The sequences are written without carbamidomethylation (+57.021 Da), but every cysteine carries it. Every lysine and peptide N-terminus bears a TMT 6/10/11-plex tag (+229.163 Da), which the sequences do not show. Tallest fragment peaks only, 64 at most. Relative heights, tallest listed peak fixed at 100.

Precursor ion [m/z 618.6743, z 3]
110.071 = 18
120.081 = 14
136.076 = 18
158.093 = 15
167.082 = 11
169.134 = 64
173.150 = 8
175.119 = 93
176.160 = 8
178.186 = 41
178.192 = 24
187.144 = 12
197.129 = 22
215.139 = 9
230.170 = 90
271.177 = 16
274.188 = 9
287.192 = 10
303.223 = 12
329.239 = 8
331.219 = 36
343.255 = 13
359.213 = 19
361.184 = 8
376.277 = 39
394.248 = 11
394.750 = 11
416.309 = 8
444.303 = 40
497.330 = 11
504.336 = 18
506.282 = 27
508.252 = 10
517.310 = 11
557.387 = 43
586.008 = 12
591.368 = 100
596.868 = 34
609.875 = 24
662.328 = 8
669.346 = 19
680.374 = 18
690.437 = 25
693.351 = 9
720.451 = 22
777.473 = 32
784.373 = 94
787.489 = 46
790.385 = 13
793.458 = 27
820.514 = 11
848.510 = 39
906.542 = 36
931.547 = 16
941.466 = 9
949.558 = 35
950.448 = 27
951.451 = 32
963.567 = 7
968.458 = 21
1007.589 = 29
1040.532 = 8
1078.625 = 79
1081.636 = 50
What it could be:
* EFYDPSVPVSQK (0.99)
Modifications: only the fixed ones; Molecular formula: C80[13C]8H134N16[15N]2O25; Matched intensity: 38%; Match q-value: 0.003; Protein: Claudin-5 (CLDN5, O00501); Protein positions: 146-157; Taxon: Homo sapiens
Peak annotations:
ion	m/z
F immonium	120.081
Y immonium	136.076
whole tag	230.170
a1	331.219
b1	359.213
y1	376.277
y5++	394.248
y2	504.336
b2	506.282
y3	591.368
b3	669.346
y4	690.437
b4	784.373
y5	787.489
b6-H2O	950.448
b6-H2O M+1	951.451
b6	968.458

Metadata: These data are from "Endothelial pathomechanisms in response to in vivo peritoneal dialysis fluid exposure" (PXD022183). The sample comes from Homo sapiens. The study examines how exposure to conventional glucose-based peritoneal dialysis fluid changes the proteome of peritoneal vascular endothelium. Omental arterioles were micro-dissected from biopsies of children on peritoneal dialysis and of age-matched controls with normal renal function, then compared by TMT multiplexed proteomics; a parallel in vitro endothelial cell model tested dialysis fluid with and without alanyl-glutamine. The protease used was trypsin. How were the spectra acquired? On Q Exactive, using HCD.